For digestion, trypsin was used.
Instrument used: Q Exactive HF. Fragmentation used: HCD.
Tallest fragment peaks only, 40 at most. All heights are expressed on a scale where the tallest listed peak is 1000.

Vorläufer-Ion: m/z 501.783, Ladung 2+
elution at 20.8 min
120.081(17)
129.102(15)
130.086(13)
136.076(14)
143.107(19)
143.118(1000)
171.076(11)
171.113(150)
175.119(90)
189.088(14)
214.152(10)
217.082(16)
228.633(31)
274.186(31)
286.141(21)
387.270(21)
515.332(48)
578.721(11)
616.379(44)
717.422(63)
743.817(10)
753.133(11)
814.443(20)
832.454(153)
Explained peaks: 143.118: a2 | 171.113: b2 | 175.119: y1 | 189.088: int. DT-28 | 217.082: int. DT | 274.186: y2 | 286.141: b3 | 387.270: y3 | 515.332: y4 | 616.379: y5 | 717.422: y6 | 814.443: y7-18 | 832.454: y7
Peptide call: GIDTTQIVR
Est. probability: 99%
Other candidates: none found
Modifications: none | Chemical formula: C42H75N13O15 | Measured neutral mass: 1001.551 Da